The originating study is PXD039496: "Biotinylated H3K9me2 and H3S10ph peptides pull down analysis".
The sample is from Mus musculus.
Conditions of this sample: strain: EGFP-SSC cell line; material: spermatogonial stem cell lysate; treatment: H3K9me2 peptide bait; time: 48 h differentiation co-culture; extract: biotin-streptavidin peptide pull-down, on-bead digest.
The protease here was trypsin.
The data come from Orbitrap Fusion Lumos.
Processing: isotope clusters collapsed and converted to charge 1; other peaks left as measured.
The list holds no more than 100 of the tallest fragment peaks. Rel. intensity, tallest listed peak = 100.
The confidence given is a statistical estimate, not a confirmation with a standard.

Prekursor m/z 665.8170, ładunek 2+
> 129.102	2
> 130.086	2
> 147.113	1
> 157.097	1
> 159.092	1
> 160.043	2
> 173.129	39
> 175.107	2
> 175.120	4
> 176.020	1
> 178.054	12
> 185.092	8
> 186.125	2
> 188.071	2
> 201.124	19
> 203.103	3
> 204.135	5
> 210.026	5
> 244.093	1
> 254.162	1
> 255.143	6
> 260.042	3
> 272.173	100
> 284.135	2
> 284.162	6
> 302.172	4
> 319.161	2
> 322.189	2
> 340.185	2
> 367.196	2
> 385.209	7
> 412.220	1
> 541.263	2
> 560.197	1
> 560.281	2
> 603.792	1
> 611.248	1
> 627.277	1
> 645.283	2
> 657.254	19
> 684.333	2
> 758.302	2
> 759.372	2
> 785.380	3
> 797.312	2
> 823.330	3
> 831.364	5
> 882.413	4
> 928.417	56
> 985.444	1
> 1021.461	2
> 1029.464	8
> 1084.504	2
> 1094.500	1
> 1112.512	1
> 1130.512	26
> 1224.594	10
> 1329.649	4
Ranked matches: {"TVTTPWT(+27.99)EDPR": "85%", "other": "15%"}
PTMs: formylation on T7; Backbone bonds with an ion: 7 of 10; Protein match: Scm polycomb group protein like 2 (Scml2, B1AVB3); Precursor neutral mass: 1329.619 Da; Residues the ladder does not order: T1-V2, T7-D9
Peaks accounted for:
ion	m/z
y1	175.120
y2	272.173
y5	645.283
y6	831.364
y7	928.417
y8	1029.464
y9	1130.512
b2	201.124
b3	302.172
y2-H2O	254.162
y2-NH3	255.143
y5-H2O	627.277
y9-H2O	1112.512
b3-H2O	284.162
b4-H2O	385.209
a2	173.129
int. TT-CO	175.107
int. TT-H2O	185.092
int. TT	203.103
int. WT(+27.99)ED	560.197
int. PWT(+27.99)ED	657.254
imm W	159.092